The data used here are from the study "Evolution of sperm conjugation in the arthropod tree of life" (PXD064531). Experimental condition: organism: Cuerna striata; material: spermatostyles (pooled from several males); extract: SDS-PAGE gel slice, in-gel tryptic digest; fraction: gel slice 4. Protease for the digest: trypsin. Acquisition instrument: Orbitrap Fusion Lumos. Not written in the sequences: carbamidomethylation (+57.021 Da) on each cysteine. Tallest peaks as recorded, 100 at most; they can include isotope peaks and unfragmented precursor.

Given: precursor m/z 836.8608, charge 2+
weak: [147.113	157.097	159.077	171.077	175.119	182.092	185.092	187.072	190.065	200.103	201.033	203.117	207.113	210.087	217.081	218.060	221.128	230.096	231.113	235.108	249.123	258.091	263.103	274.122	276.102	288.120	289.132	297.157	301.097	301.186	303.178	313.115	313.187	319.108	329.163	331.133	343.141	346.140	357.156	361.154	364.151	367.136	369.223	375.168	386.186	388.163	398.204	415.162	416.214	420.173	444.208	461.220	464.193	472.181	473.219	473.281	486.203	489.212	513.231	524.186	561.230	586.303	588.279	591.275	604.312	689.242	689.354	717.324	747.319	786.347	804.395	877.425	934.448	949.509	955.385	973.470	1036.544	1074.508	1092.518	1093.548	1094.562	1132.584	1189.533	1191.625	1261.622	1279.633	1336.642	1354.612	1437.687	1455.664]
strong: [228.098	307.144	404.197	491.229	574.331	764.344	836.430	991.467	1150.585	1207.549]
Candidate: GCTFDTGGICLSPCK
Probability: 99%
Molecular formula: C68H109N19O24S3 | Monoisotopic mass: 1671.7055 Da | Precursor mass error: +0.9 ppm | Intensity explained: 59% | Cleavages seen: 13 of 14 | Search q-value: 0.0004 | From protein: Cytosol aminopeptidase (g.14109, A0A1B6FE83) | Residues: 292-306 | Order taken from the database: G1-C2
Marked peaks:
- y1, 147.113
- int(SP-CO), 157.097
- int(TG), 159.077
- int(SP), 185.092
- a2, 190.065
- int(DT), 217.081
- b2, 218.060
- int(TF-CO), 221.128
- int(PC-CO), 230.096
- int(TF-H2O), 231.113
- int(FD-CO), 235.108
- int(TF), 249.123
- int(PC), 258.091
- int(FD), 263.103
- int(IC), 274.122
- y2-H2O, 289.132
- b3-H2O, 301.097
- y2, 307.144
- b3, 319.108
- int(TFD-H2O), 346.140
- int(CLS), 361.154
- int(TFD), 364.151
- y3-H2O, 386.186
- int(GGIC), 388.163
- y3, 404.197
- y4-H2O, 473.219
- y4, 491.229
- y5-H2O, 586.303
- y5, 604.312
- y6-NH3, 747.319
- y6, 764.344
- y7, 877.425
- y8, 934.448
- y9, 991.467
- y10-H2O, 1074.508
- y10, 1092.518
- y11-H2O, 1189.533
- y11, 1207.549
- y12, 1354.612
- y13, 1455.664